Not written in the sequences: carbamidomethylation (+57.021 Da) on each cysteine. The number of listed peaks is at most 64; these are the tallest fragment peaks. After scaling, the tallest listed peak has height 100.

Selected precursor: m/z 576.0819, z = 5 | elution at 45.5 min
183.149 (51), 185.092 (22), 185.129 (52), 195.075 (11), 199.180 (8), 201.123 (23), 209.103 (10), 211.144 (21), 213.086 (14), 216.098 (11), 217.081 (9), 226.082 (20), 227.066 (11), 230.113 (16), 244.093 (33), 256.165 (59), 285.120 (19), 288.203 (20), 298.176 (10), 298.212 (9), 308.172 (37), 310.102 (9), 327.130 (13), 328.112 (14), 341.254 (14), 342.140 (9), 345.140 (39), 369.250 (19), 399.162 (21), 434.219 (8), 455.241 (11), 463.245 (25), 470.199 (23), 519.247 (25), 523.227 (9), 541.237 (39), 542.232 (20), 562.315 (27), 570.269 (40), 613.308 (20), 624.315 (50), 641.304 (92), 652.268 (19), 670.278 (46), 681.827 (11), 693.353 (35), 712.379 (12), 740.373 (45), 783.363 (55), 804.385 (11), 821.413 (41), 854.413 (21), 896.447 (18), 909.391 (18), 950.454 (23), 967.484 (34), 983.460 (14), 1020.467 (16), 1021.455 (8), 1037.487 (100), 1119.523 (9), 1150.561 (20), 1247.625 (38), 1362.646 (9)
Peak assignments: {"183.149": "int PI-CO", "185.092": "int DP-CO", "201.123": "int TV", "209.103": "int AH", "211.144": "int PI", "213.086": "int DP", "216.098": "int NE-CO", "217.081": "int SE", "226.082": "int NE-H2O", "230.113": "int TQ", "244.093": "int NE", "298.176": "int PIS", "308.172": "b3", "327.130": "int NET-H2O", "345.140": "int NET", "455.241": "b4", "463.245": "y3", "519.247": "y8++", "562.315": "y4", "570.269": "b5", "613.308": "a6", "624.315": "y10++", "641.304": "b6", "681.827": "y11++", "693.353": "y5", "712.379": "a7", "740.373": "b7", "804.385": "y6-NH3", "821.413": "y6", "854.413": "b8", "896.447": "y15++", "950.454": "y7", "983.460": "b9", "1020.467": "y8-NH3", "1037.487": "y8", "1150.561": "y9", "1247.625": "y10", "1362.646": "y11"}
Possible sequences:
1) VAHFDAVNETTVTQDPISEQMVCRK at M+1	almost certain, 99%
Chemical formula: C121H195N35O42S2; Cleavages seen: 17 of 24; From protein: Flagellar attachment zone protein 1 conserved domain-containing protein (LMXM_26_1960, E9AYH6); Species: Leishmania mexicana; Residues whose order the peaks leave open: V1-H3, T11-Q14, C23-K25

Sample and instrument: organism=Leishmania mexicana MHOM/GT/2001/U1103. Recorded for this sample: strain: MHOM/GT/2001/U1103 Cas9 T7; material: flagellar skeletons (axonemes) of promastigotes; genotype: parental (Cas9 T7); extract: detergent- and salt-insoluble flagellar skeleton fraction. Digestion protease: trypsin. Recorded with HCD fragmentation (instrument: Q Exactive).